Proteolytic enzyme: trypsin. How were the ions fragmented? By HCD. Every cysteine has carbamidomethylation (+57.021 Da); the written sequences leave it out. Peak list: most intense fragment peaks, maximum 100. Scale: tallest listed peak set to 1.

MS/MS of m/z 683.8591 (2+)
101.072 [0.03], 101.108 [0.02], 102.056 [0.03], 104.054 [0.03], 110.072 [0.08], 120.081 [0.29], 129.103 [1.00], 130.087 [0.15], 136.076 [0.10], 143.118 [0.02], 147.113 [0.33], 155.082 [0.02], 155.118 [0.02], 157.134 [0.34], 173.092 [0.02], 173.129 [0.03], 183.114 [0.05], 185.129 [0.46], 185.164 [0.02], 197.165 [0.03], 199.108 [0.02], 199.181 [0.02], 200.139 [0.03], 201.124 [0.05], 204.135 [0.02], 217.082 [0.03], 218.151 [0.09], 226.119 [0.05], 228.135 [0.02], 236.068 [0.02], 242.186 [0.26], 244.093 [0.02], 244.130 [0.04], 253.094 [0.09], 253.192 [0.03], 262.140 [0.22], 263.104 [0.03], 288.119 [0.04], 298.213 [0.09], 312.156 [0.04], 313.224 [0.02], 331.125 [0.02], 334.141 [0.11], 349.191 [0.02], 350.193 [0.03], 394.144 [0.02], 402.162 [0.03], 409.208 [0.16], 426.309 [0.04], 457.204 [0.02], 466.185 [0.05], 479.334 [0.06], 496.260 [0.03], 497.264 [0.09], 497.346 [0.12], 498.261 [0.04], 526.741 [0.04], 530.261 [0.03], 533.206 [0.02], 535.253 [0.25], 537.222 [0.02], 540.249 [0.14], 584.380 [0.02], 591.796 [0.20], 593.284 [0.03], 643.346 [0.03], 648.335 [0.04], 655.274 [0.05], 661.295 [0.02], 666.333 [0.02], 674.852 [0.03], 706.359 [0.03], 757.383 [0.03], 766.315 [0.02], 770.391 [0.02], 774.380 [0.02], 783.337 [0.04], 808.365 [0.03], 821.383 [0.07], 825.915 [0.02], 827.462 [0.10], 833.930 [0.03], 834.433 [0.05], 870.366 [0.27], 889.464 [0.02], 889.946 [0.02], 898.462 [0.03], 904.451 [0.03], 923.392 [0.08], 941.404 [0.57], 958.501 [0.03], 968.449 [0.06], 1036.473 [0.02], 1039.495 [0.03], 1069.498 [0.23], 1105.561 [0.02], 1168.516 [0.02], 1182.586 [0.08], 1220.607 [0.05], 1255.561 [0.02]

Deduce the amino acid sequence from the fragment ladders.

Precursor at m/z 683.8591 and 2+, hence neutral mass 1365.704 Da.

Starting from water plus a proton (19.018), the y series reads from the C-terminus:
y1 147.113: +128.095 = K
y2 262.140: +115.027 = D
y3 409.208: +147.068 = F
y4 540.249: +131.041 = M
y5 655.274: +115.025 = D
y6 783.337: +128.063 = Q
y7 870.366: +87.029 = S
y8 941.404: +71.038 = A
y9 1069.498: +128.094 = K
y10 1182.586: +113.088 = L/I
Whole peptide (MH+) minus the last y ion: 184.12 = possibly A + L/I

b series, read from the N-terminus, beginning at a proton (1.007):
b2 185.129: +184.122 = possibly A + L/I
b3 298.213: +113.084 = L/I
b4 426.309: +128.096 = K
b5 497.346: +71.037 = A
b6 584.380: +87.034 = S
b8 827.462: +243.082 = possibly D + Q, or E + N, or G + W
b9 958.501: +131.039 = M
b11 1220.607: +262.106 = possibly D + F
Delta (MH+ - H2O - last b): 128.09 = K

Result: [184.122 Da]LKASQDMFDK, incomplete where a mass is shown. L = Leu or Ile.

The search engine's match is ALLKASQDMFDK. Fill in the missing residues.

AL accounts for the 184.122 gap (calc. 184.121).
Peptide mass: 1365.696 Da (calculated).

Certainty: high
Annotation:
- 147.113: y1 +K
- 262.140: y2 +D
- 409.208: y3 +F
- 540.249: y4 +M
- 655.274: y5 +D
- 783.337: y6 +Q
- 870.366: y7 +S
- 941.404: y8 +A
- 1069.498: y9 +K
- 535.253: y9 2+
- 1182.586: y10 +L
- 591.796: y10 2+
- 648.335: y11 2+ +L
- 185.129: b2 +AL
- 298.213: b3 +L
- 426.309: b4 +K
- 497.346: b5 +A
- 584.380: b6 +S
- 827.462: b8 +QD
- 958.501: b9 +M
- 1220.607: b11 +FD
- 129.103: y1-H2O
- 130.087: y1-NH3
- 244.130: y2-H2O
- 766.315: y6-NH3
- 923.392: y8-H2O
- 526.741: y9-NH3 2+
- 479.334: b5-H2O
- 157.134: a2
- 674.852: precursor-H2O 2+
- 200.139: int KA
- 242.186: int LK
- 244.093: int QD
- 263.104: int FD
- 313.224: int LKA
- 331.125: int SQD
- 394.144: int DMF
- 402.162: int ASQD
- 101.072: imm. Q
- 101.108: imm. K
- 104.054: imm. M
- 120.081: imm. F